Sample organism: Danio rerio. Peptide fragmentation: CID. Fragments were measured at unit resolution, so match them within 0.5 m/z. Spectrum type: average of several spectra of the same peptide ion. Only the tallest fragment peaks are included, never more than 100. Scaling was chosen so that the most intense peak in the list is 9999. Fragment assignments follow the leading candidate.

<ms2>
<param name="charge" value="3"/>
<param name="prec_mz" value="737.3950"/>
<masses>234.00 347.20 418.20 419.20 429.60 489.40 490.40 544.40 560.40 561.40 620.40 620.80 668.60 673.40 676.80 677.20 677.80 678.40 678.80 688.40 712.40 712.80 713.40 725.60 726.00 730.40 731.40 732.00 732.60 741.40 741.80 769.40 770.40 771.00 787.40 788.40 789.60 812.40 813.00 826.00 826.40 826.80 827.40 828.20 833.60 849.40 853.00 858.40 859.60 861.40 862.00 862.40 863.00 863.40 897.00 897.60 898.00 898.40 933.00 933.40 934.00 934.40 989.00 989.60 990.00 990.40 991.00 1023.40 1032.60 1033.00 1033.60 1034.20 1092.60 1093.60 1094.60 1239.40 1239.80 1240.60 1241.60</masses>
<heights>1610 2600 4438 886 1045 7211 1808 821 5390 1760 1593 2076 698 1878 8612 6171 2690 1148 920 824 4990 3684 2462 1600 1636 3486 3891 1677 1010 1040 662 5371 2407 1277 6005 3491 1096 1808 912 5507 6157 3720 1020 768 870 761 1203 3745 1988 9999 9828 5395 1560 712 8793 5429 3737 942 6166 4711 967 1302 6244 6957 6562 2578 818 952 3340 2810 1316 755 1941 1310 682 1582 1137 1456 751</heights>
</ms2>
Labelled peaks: 234.00: y2; 347.20: y3; 418.20: y4; 419.20: y4 M+1; 489.40: b9^2 or y5; 620.40: b11^2; 673.40: y7; 676.80: b12^2; 712.40: b13^2; 730.40: y8; 731.40: precursor-H2O^3; 769.40: b15^2; 787.40: y9; 788.40: y9 M+1; 826.40: b16^2; 849.40: b8; 858.40: y10; 859.60: y10 M+1; 861.40: b17^2; 897.00: b18^2; 989.00: b20^2; 1032.60: b21^2; 1092.60: b10; 1093.60: b10 M+1; 1239.40: b11
Putative peptide: (ac)-SETAISFAKDFLAGGIAAAISK
How sure: fairly confident
Mods: acetylation on the N-terminus
Intensity explained: 44%